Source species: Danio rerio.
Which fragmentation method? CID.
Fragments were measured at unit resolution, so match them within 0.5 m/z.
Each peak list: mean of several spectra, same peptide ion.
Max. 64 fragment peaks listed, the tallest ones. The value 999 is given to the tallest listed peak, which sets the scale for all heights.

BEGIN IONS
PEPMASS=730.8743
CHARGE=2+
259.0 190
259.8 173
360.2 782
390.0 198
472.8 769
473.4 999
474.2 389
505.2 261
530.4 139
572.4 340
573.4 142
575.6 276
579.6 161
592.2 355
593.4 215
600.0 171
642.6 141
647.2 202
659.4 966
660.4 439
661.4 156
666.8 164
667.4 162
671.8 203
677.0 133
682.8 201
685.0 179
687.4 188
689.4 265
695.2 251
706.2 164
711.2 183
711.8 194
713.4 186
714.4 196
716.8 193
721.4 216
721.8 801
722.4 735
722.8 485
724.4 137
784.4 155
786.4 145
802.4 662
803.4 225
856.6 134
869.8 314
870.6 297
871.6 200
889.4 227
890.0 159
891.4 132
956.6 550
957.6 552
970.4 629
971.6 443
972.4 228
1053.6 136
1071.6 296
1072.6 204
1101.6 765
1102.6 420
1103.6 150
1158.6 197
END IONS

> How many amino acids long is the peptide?
Peptide length = 13 residues.

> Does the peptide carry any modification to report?
Yes, this peptide carries acetylation on the N-terminus and oxidation on M2.

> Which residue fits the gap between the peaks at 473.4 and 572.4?
The spacing comes out at 99.0. That corresponds to valine (V), residue mass 99.1.

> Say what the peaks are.
m/z 360.2: y3
m/z 473.4: y4
m/z 474.2: y4 isotope
m/z 505.2: b4
m/z 572.4: y5
m/z 573.4: y5 isotope
m/z 592.2: b5
m/z 659.4: y6
m/z 660.4: y6 isotope
m/z 689.4: b6
m/z 721.8: parent-H2O++
m/z 784.4: b7-H2O
m/z 802.4: b7
m/z 803.4: b7 isotope
m/z 889.4: b8
m/z 956.6: y9
m/z 1053.6: y10-H2O
m/z 1071.6: y10
m/z 1072.6: y10 isotope
m/z 1101.6: b10
m/z 1102.6: b10 isotope
m/z 1158.6: b11

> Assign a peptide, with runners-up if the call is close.
[+42.0106]-SM[+15.9949]IDSPLSVLGQR
How sure: almost certain

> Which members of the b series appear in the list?
b4, b5, b6, b7, b8, b10 and b11.

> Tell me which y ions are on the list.
y3, y4, y5, y6, y9 and y10.

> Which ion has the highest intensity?
The ion at m/z 473.4 is y4, corresponding to the last 4 residues (LGQR), charge 1+.

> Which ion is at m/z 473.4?
m/z 473.4 is assigned as y4, that is, the last 4 residues (LGQR), charge 1+.